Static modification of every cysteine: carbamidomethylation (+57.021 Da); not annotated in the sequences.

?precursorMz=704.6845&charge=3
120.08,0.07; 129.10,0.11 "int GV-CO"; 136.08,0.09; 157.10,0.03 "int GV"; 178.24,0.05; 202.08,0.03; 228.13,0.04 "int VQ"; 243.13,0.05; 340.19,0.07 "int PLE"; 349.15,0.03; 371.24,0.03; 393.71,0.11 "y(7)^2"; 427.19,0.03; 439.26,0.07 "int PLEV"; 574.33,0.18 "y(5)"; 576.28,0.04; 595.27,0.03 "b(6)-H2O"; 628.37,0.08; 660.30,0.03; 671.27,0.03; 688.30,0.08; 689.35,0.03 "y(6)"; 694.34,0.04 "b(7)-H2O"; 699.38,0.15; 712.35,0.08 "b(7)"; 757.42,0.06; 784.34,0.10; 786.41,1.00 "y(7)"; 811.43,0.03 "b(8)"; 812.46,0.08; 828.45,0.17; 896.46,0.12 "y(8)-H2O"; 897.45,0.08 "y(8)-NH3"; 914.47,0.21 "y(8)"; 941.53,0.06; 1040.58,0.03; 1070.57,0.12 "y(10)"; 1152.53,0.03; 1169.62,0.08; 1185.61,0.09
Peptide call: N(deam)GTPLEVVCAGVQPDNLATR
How sure: very likely
Close rivals: none in contention
Modified residues: deamidation on N1; Elemental formula: C88H146N26O32S; Matched intensity: 61%; Backbone bonds with an ion: 7 of 19; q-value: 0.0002; From protein: UBX domain-containing protein 4 (LOC113504322, A0A7E5WNQ9); Position in protein: 88-107; Organism: Trichoplusia ni; Order not shown by the fragments: N1-V7, C9-A10, G11-V12, N16-R20

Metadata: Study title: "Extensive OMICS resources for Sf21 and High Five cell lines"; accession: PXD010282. The study's record names Spodoptera frugiperda and Trichoplusia ni. Recorded for this sample: strain: High Five; material: cells; extract: tryptic peptides, high pH reversed-phase prefractionated; method: MaxQuant Andromeda peak list, HCD FTMS. The peptides come from proteins digested with trypsin. The peak lists were processed by MaxQuant, which moves fragments of known charge to their 1+ m/z.